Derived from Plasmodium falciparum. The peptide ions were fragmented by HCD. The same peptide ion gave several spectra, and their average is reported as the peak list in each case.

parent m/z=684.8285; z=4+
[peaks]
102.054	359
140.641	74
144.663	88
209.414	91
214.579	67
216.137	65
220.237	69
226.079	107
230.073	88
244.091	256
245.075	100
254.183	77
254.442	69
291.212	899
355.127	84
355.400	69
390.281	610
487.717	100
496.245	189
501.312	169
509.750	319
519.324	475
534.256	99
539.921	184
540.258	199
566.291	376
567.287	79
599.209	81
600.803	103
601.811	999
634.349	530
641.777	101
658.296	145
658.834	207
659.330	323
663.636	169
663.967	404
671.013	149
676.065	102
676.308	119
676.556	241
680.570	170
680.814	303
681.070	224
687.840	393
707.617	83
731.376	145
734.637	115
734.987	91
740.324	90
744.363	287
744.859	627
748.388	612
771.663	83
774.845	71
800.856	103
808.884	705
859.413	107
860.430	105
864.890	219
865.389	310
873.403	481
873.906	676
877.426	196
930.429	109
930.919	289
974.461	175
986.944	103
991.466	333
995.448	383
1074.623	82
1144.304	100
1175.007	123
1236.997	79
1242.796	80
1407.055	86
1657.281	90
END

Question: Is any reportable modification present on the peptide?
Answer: Yes - an iTRAQ 4-plex tag on the N-terminus, an iTRAQ 4-plex tag on K2 and an iTRAQ 4-plex tag on K20.

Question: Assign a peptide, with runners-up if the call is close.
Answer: [+144.1021]-NK[+144.1021]ENDELANGNEENENDEVK[+144.1021] (confidence 0.99)

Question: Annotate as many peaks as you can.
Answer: {"y1": 291.21, "y2": 390.28, "y3": 519.32, "y4": 634.35, "y5": 748.39, "y6": 877.43, "y7": 991.47, "y7²⁺": 496.25, "b6²⁺": 509.75, "b7²⁺": 566.29, "b8²⁺": 601.81, "b9²⁺": 658.83, "b11²⁺": 744.36, "b12²⁺": 808.88, "b13²⁺": 873.40, "b14²⁺": 930.43, "y3-H2O": 501.31, "y6-H2O": 859.41, "y7-NH3": 974.46, "b13-NH3²⁺": 864.89, "precursor-NH3⁴⁺": 680.57, "int EN-H2O": 226.08, "int ND": 230.07, "int EN": 244.09, "int DE": 245.08, "imm. E": 102.05, "b9²⁺+i": 659.33, "precursor-NH3⁴⁺+i": 680.81, "precursor-NH3⁴⁺+2i": 681.07, "y6-H2O+i": 860.43, "b13-NH3²⁺+i": 865.39, "b13²⁺+i": 873.91}